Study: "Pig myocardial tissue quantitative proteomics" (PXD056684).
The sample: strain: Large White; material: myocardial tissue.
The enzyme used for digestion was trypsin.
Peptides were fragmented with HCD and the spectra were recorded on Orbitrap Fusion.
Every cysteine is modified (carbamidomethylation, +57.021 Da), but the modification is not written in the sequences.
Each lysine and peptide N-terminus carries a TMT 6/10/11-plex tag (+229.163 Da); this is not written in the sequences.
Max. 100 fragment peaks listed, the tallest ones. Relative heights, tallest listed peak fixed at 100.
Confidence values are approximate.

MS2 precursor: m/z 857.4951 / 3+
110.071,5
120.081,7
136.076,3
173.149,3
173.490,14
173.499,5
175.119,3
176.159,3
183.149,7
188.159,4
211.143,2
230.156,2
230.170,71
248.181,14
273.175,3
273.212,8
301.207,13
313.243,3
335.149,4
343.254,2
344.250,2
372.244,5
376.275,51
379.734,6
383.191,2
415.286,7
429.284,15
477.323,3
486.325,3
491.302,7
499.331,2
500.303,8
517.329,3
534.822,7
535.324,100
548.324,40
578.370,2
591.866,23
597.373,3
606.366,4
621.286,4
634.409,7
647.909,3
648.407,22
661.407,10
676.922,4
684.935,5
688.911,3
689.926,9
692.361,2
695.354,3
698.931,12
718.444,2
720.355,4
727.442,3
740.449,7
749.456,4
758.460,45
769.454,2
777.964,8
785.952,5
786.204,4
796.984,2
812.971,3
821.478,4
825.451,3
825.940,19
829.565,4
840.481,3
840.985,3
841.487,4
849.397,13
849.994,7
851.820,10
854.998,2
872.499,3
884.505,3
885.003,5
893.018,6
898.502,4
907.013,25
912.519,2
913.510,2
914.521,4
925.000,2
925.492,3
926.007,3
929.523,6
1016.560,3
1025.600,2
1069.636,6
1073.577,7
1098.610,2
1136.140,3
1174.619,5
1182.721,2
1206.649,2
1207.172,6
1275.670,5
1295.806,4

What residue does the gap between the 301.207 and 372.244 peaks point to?
The gap is 71.037, which matches alanine (A), residue mass 71.037.

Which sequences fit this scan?
AAQKPDILTTGSGNPIGDK
ID confidence: 0.99

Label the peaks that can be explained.
183.149: internal PI-CO | 211.143: internal PI | 230.170: cleaved tag | 273.212: a1 | 301.207: b1 | 344.250: a2 | 372.244: b2 | 376.275: y1 | 379.734: y5^2 | 383.191: internal PIGD | 429.284: b4^2 | 486.325: internal QK | 491.302: y2 | 500.303: b3 | 535.324: b6^2 | 548.324: y3 | 591.866: b7^2 | 648.407: b8^2 | 661.407: y4 | 689.926: b9-H2O^2 | 698.931: b9^2 | 740.449: y5-H2O | 749.456: b10^2 | 758.460: y5 | 769.454: b11-NH3^2 | 777.964: b11^2 | 812.971: b12-NH3^2 | 821.478: b12^2 | 840.985: b13-H2O^2 | 841.487: b13-NH3^2 | 849.994: b13^2 | 851.820: p-NH3^3 | 872.499: y6 | 898.502: b14-NH3^2 | 907.013: b14^2 | 929.523: y7 | 1016.560: y8 | 1069.636: b6 | 1073.577: y9 | 1174.619: y10 | 1182.721: b7 | 1275.670: y11 | 1295.806: b8